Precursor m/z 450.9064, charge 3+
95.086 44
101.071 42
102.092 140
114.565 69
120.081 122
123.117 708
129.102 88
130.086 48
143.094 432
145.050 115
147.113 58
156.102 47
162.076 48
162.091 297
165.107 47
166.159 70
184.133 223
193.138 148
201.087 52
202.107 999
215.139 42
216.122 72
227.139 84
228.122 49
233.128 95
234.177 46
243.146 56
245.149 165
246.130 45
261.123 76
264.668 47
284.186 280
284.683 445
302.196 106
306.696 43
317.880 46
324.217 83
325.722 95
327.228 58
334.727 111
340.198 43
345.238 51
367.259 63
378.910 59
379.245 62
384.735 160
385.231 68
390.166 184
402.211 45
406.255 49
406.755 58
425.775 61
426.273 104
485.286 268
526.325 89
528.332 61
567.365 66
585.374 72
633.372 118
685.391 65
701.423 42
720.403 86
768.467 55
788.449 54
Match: (+42.01)-FAELQSPNKFK
Conf.: 0.35
Other possibilities: none found
Neutral mass: 1349.697 Da
What each peak is: imm(Q) = 101.07, imm(F) = 120.08, y1-H2O = 129.10, y1-NH3 = 130.09, y1 = 147.11, a1 = 162.09, a2 = 233.13, b2 = 261.12, b3 = 390.17, y5 = 633.37, y6 = 720.40

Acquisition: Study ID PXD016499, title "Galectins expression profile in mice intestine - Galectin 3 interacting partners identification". The sample analysed here came from Mus musculus. Jejunum enterocyte lysates (Triton X-100/NP40); lactose-agarose pull-down with on-bead trypsin/LysC digestion, or Gal3-His Ni-NTA pull-down, SDS-PAGE band, in-gel digestion, StageTip desalting; nanoLC-MS/MS on Q Exactive HF-X or Orbitrap Fusion. Conditions of this sample: strain: C57BL/6; material: jejunum enterocytes. Protease: trypsin. Peptide fragmentation: HCD.